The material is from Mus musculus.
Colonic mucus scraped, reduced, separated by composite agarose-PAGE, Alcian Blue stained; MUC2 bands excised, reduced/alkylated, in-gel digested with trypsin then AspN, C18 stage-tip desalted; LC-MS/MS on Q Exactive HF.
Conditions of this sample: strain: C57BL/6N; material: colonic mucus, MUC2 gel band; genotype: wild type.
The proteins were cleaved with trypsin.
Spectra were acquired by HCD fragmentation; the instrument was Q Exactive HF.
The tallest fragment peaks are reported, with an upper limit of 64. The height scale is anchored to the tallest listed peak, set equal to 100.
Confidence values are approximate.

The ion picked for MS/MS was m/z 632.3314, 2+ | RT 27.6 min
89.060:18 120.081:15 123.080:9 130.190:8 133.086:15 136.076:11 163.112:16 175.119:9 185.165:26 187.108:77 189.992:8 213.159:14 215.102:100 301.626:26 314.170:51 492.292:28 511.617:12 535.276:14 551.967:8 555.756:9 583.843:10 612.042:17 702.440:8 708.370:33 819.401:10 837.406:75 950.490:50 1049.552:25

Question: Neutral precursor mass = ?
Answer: 1262.648 Da = 2 × (m/z − 1.00728).

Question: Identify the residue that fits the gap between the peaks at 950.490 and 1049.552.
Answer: Measured gap 99.062 versus residue mass 99.068: a match to valine (V).

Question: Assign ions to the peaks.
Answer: y1 +R at 175.119; y4 +FGL at 492.292; y6 +TD at 708.370; y7 +E at 837.406; y8 +I at 950.490; y9 +V at 1049.552; b2 +DV at 215.102; b3 +V at 314.170; y7-H2O at 819.401; a2 at 187.108; int VI-CO at 185.165; int VI at 213.159; Imm-F at 120.081

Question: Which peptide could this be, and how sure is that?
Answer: DVVIETDFGLR [99%]

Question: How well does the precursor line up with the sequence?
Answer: Theory gives m/z 632.3326; the error is then -1.9 ppm.

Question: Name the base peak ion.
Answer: m/z 215.102 represents b2, namely the first 2 residues (DV), charge 1+.